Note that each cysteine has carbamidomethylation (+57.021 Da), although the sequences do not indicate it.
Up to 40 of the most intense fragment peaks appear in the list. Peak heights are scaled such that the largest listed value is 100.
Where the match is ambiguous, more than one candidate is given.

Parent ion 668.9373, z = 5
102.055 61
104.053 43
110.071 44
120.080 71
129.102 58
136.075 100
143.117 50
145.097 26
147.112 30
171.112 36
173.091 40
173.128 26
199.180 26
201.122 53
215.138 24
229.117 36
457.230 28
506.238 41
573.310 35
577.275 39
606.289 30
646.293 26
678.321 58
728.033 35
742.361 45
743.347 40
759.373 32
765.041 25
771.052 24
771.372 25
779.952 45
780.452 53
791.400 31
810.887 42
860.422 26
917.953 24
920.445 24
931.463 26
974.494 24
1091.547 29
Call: NKMNGTLTAVESFLTIHSGPEGLSIHDGTWK
How sure: 90%
Mods: none
Molecular formula: C147H230N40O47S
Share of listed intensity explained: 67%
Protein match: Saccharopine dehydrogenase-like oxidoreductase (SCCPDH, Q8NBX0)
Position in protein: 168-198
Species: Homo sapiens
Precursor neutral mass: 3339.650 Da
Order taken from the database: N1-T6, S12-F13, T15-I16, S18-I25, D27-W30
Ion assignments:
102.055 61 E immonium
104.053 43 M immonium
110.071 44 H immonium
120.080 71 F immonium
129.102 58 y(1)-H2O
136.075 100 ?
143.117 50 AV-CO internal
145.097 26 TA-CO internal
147.112 30 y(1)
171.112 36 AV internal
173.091 40 TA internal
173.128 26 LS-CO internal
199.180 26 ?
201.122 53 LS internal
215.138 24 TL internal
229.117 36 VE internal
457.230 28 b(9)-H2O++
506.238 41 ?
573.310 35 ?
577.275 39 ?
606.289 30 y(5)
646.293 26 b(6)
678.321 58 ?
728.033 35 y(20)+++
742.361 45 y(14)++
743.347 40 y(6)
759.373 32 b(7)
765.041 25 ?
771.052 24 y(21)+++
771.372 25 ?
779.952 45 ?
780.452 53 ?
791.400 31 ?
810.887 42 y(15)++
860.422 26 b(8)
917.953 24 y(17)++
920.445 24 ?
931.463 26 b(9)
974.494 24 y(18)++
1091.547 29 y(20)++

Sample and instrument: Source organism: Homo sapiens. Sample conditions: material: ejaculated spermatozoa. The protein sample was treated with trypsin for digestion. Spectra were acquired by HCD fragmentation.